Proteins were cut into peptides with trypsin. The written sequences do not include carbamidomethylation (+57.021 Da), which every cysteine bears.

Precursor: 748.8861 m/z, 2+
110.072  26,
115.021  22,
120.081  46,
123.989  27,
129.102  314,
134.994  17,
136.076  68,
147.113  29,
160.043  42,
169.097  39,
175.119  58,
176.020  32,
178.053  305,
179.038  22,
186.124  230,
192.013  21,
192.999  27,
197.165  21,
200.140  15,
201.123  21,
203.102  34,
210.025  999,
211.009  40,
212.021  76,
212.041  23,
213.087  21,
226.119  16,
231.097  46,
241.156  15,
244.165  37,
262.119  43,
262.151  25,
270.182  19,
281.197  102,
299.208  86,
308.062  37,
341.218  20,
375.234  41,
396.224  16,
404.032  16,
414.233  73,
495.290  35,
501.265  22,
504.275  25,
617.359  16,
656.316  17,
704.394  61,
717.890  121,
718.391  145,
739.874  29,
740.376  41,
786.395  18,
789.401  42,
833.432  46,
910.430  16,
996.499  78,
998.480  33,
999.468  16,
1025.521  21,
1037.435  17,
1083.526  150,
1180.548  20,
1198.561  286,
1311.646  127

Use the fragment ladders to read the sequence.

For the precursor at m/z 748.8861 in charge state 2+, the neutral mass is 1495.758 Da.

The y series goes from the C-terminus, and its starting value is water plus a proton (19.018):
y1 175.119: +156.101 = R
y2 262.151: +87.032 = S
y3 375.234: +113.083 = L/I
y4 504.275: +129.041 = E
y5 617.359: +113.084 = L/I
y6 704.394: +87.035 = S
y7 833.432: +129.038 = E
y8 996.499: +163.067 = Y
y9 1083.526: +87.027 = S
y10 1198.561: +115.035 = maybe D
y11 1311.646: +113.085 = L/I
From: last y ion; to: whole peptide (MH+); difference: 185.12 = a gap that may be G + K (this step gives no order)

Here is the b series, read from the N-terminus and starting from a proton (1.007):
b2 186.124: +185.117 = a gap that may be G + K (this step gives no order)
b3 299.208: +113.084 = L/I
b4 414.233: +115.025 = maybe D
b5 501.265: +87.032 = S

Combined: {185.117}L{115.025}SYESLELSR. These steps give only the mass of each gap. Mass does not tell L from I, so L stands for either.

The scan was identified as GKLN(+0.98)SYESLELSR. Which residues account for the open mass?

GK accounts for the 185.117 gap (calc. 185.116).
N(+0.98) accounts for the 115.025 gap (calc. 115.027).
Calculated mass 1495.752 Da; observed 1495.758 Da.

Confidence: 99%
Assignments: {"136.076": "immonium Y", "169.097": "b2-17", "175.119": "y1", "186.124": "b2", "262.151": "y2", "281.197": "b3-18", "299.208": "b3", "375.234": "y3", "396.224": "b4-18", "414.233": "b4", "501.265": "b5", "504.275": "y4", "617.359": "y5", "656.316": "y11^2", "704.394": "y6", "739.874": "p-18^2", "740.376": "p-17^2", "833.432": "y7", "996.499": "y8", "1083.526": "y9", "1180.548": "y10-18", "1198.561": "y10", "1311.646": "y11"}